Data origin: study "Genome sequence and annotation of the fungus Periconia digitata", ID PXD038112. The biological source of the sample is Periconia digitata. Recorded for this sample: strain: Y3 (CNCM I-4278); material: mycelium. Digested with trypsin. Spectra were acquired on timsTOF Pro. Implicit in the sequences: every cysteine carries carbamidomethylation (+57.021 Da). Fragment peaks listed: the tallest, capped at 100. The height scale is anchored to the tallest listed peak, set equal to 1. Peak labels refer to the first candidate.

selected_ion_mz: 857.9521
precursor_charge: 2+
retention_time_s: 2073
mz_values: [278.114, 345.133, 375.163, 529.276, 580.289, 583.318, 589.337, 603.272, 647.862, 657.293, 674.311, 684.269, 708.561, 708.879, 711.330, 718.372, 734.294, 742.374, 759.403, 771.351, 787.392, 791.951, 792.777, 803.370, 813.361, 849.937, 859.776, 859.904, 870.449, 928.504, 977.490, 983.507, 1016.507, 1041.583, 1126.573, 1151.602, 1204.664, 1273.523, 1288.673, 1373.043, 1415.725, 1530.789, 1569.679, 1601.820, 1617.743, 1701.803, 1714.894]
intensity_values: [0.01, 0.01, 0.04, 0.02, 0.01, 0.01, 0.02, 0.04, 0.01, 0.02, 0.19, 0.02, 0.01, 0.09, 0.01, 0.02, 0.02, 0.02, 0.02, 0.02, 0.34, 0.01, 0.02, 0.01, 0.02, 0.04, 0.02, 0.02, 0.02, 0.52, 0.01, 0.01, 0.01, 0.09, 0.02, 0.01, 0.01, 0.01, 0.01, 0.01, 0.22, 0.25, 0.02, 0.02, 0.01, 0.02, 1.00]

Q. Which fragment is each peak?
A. y5 589.337; y6 718.372; y8 928.504; y9 1041.583; y10 1204.664; y12 1415.725; y13 1530.789; y14 1601.820; b6 674.311; b7 787.392; b10 1126.573; b6-NH3 657.293; a7 759.403; prec 1714.894; internal NY 278.114; internal PNY 375.163

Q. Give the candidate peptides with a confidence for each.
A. IADPNYIPIESDVLR (99%)

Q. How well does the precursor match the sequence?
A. The m/z calculates to 857.9542, so the error is -2.4 ppm.

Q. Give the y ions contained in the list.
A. y5, y6, y8, y9, y10, y12, y13 and y14.

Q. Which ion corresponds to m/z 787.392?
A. At m/z 787.392: b7, corresponding to the first 7 residues (IADPNYI), charge 1+.